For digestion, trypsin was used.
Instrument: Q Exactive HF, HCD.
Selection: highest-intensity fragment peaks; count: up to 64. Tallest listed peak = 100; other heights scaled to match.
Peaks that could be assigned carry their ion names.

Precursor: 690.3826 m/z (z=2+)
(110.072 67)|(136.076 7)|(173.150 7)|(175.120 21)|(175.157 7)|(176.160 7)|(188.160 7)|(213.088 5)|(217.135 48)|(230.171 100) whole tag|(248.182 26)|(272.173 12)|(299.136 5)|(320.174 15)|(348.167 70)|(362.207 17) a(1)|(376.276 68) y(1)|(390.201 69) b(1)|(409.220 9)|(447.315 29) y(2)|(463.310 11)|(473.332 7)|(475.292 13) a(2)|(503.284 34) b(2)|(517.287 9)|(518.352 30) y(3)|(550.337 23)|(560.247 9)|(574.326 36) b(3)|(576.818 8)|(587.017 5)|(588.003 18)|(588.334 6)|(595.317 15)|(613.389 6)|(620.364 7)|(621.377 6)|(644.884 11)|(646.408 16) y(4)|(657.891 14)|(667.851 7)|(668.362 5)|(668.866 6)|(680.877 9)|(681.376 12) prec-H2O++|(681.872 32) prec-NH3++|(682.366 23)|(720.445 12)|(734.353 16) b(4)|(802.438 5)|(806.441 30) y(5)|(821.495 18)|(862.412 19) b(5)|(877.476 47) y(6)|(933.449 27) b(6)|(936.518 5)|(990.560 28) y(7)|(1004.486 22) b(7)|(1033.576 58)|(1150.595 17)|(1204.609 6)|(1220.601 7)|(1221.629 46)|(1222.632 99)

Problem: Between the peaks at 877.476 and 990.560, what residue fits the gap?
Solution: The distance between the peaks is 113.084, which fits the residue mass of leucine or isoleucine (L/I), 113.084.

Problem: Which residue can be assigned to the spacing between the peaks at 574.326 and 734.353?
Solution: Taking the difference yields 160.027, in agreement with cysteine (C) with carbamidomethylation, residue mass 160.031.

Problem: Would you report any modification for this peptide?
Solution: Yes, it is modified: a TMT 6/10/11-plex tag on the N-terminus, carbamidomethylation on C1, carbamidomethylation on C4 and a TMT 6/10/11-plex tag on K8.

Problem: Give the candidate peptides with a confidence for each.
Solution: (+229.16)-C(+57.02)IAC(+57.02)QAAK(+229.16) (99%)

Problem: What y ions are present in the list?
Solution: y1, y2, y3, y4, y5, y6 and y7.

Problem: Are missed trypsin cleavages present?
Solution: Missed cleavages: none.

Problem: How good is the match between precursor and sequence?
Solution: The error is +2.9 ppm, given a calculated m/z of 690.3806.

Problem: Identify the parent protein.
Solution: Nuclear pore complex protein Nup153 (Nup153, P49791), residues 678 to 685.